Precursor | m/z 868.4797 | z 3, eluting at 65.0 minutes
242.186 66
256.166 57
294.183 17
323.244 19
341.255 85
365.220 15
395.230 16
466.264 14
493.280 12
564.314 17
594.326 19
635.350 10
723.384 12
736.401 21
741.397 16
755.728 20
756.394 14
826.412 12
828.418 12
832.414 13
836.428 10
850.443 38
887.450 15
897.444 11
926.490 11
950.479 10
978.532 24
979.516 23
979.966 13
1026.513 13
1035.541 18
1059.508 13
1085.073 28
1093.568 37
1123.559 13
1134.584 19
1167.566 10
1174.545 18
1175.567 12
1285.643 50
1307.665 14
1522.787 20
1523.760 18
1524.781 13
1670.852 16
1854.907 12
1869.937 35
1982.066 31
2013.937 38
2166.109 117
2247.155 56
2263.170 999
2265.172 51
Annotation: 242.186 = b2, 294.183 = y2, 323.244 = b3-H2O, 341.255 = b3, 365.220 = y3, 395.230 = internal PPSI, 466.264 = internal PPSIA, 493.280 = y4, 564.314 = y5, 594.326 = internal PPSIAQ, 635.350 = y6, 736.401 = y7, 850.443 = y8, 978.532 = y9, 1026.513 = y19-NH3(2+), 1093.568 = y10, 1522.787 = y14, 2166.109 = y20, 2263.170 = y21
Possible identities:
  LKVPPSIAQFSQTLDKNTAAQAFK | confident
PTMs: none
Chemical formula: C118H191N31O35
Theoretical neutral mass: 2602.4119 Da
Error: +2.1 ppm
Bond coverage: 13 of 23
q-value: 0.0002
Measured neutral mass: 2602.417 Da
Order not shown by the fragments: L1-K2, P5-F10, S11-L14, F23-K24

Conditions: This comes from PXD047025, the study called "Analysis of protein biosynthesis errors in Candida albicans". Sampled organism(s): Candida albicans. Recorded for this sample: strain: T0; genotype: wild type; material: cells; medium: YPD; time: exponential phase (OD 1.0-1.5). The sample was digested using trypsin. The instrument was Q Exactive.